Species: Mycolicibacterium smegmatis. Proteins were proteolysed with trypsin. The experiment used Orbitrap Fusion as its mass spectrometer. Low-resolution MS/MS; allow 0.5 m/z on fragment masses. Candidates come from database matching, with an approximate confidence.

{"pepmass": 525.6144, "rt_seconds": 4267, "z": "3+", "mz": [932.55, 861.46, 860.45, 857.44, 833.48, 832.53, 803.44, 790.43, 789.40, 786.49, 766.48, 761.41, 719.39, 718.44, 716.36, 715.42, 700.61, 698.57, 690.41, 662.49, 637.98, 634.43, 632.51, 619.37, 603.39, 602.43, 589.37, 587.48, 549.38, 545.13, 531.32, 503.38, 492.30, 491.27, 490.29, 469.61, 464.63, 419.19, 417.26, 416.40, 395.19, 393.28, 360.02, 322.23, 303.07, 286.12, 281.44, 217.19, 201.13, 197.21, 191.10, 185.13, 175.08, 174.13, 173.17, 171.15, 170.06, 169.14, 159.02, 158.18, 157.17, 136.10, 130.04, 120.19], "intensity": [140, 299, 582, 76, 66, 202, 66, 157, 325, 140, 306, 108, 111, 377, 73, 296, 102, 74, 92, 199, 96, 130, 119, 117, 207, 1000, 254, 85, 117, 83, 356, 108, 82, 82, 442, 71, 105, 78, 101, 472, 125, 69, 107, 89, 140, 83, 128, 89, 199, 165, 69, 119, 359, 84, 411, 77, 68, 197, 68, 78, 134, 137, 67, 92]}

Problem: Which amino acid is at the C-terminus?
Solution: Arginine, written R.

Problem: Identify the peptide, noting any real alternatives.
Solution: FRADVEAAIADLQR (very high)

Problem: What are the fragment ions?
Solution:
Imm-F: 120.19
y1-H2O: 157.17
y1: 175.08
y2: 303.07
b7^2+: 395.19
y3: 416.40
y3 isotope: 417.26
b4: 490.29
b4 isotope: 491.27
y4: 531.32
b5: 589.37
y5: 602.43
y5 isotope: 603.39
a6: 690.41
y6-NH3: 698.57
y6: 715.42
y6 isotope: 716.36
b6: 718.44
b6 isotope: 719.39
y7: 786.49
b7: 789.40
b7 isotope: 790.43
y8: 857.44
b8: 860.45
b8 isotope: 861.46

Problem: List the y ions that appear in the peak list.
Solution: y1, y2, y3, y4, y5, y6, y7 and y8.

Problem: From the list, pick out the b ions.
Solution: b4, b5, b6, b7 and b8.

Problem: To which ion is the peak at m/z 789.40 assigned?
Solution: The peak at m/z 789.40 is assigned to b7, which represents the first 7 residues (FRADVEA), charge 1+.

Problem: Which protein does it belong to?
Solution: Aminotransferase class III (MSMEI_0766, I7G2D5), residues 196 to 209.